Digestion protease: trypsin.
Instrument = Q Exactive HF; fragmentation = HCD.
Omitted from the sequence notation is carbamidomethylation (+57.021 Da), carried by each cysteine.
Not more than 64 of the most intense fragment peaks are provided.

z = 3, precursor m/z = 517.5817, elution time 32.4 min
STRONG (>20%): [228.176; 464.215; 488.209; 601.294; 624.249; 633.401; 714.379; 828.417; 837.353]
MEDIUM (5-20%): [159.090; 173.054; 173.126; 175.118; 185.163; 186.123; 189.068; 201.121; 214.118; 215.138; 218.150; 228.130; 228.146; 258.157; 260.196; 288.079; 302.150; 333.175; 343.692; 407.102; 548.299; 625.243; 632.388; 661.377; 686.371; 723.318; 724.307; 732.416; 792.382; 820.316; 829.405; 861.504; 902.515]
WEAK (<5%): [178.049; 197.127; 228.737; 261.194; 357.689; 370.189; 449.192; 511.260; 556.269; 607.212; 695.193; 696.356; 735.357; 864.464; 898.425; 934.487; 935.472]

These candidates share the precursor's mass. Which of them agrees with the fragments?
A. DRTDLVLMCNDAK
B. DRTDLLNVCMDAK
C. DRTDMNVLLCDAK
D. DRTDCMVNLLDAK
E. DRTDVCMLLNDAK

B, peptide DRTDLLNVCMDAK.

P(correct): 99%
Peak labels:
mz,ion
218.150,y2
333.175,y3
464.215,y4
624.249,y5
723.318,y6
837.353,y7
488.209,b4
601.294,b5
714.379,b6
357.689,b6++
828.417,b7
201.121,y2-NH3
607.212,y5-NH3
820.316,y7-NH3
696.356,b6-H2O
186.123,internal-NV-CO
214.118,internal-NV
258.157,internal-RT
407.102,internal-CMD